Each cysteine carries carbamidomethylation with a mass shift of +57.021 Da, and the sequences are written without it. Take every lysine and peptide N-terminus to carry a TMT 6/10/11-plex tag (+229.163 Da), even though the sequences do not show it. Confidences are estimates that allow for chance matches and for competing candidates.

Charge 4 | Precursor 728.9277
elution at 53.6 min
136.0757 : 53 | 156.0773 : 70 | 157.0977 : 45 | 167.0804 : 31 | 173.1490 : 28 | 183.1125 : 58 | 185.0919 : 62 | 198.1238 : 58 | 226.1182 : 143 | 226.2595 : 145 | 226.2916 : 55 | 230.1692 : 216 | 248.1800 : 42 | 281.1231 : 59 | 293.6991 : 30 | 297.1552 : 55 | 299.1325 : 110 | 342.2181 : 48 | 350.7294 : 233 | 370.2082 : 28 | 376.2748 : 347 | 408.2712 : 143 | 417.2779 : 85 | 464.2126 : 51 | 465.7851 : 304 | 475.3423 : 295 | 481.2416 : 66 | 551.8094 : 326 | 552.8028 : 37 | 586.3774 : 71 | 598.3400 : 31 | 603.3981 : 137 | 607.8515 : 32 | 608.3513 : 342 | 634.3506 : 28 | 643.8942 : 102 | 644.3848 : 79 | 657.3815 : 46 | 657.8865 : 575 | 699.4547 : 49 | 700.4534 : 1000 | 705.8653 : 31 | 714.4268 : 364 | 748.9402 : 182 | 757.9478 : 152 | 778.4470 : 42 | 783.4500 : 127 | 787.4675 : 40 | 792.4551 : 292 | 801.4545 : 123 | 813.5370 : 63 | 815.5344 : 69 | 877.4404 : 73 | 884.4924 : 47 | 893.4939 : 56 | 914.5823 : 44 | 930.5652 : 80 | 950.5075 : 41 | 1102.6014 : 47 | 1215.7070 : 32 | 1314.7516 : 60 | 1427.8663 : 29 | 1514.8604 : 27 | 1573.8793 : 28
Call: IKDN(+0.98)GDLVLSSPSNVTLPQVK
Probability correct: 0.99
Modifications: deamidation on N4
Error: -0.7 ppm
Explained intensity: 81%
Bonds covered: 16 of 20
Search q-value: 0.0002
Organism: Homo sapiens
Assignments:
| m/z | ion |
|---|---|
| 157.0977 | int(SP-CO) |
| 167.0804 | int(SP-H2O) |
| 185.0919 | int(SP) |
| 198.1238 | int(PQ-CO) |
| 226.1182 | int(PQ) |
| 230.1692 | tag ion |
| 281.1231 | int(PSN-H2O) |
| 299.1325 | int(PSN) |
| 342.2181 | y4-NH3²⁺ |
| 350.7294 | y4²⁺ |
| 376.2748 | y1 |
| 408.2712 | b3²⁺ |
| 465.7851 | b4²⁺ |
| 475.3423 | y2 |
| 551.8094 | b6²⁺ |
| 586.3774 | y3-NH3 |
| 603.3981 | y3 |
| 608.3513 | b7²⁺ |
| 657.8865 | b8²⁺ |
| 700.4534 | y4 |
| 714.4268 | b9²⁺ |
| 748.9402 | b10-H2O²⁺ |
| 757.9478 | b10²⁺ |
| 792.4551 | b11-H2O²⁺ |
| 801.4545 | b11²⁺ |
| 813.5370 | y5 |
| 815.5344 | b3 |
| 884.4924 | b13-H2O²⁺ |
| 893.4939 | b13²⁺ |
| 914.5823 | y6 |
| 930.5652 | b4 |
| 950.5075 | b14²⁺ |
| 1102.6014 | b6 |
| 1215.7070 | b7 |
| 1314.7516 | b8 |
| 1427.8663 | b9 |
| 1514.8604 | b10 |

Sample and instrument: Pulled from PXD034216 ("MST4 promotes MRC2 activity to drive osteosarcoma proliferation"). Species of origin: Homo sapiens. The proteins were cleaved with trypsin. Instrument: Orbitrap Fusion; fragmentation: HCD.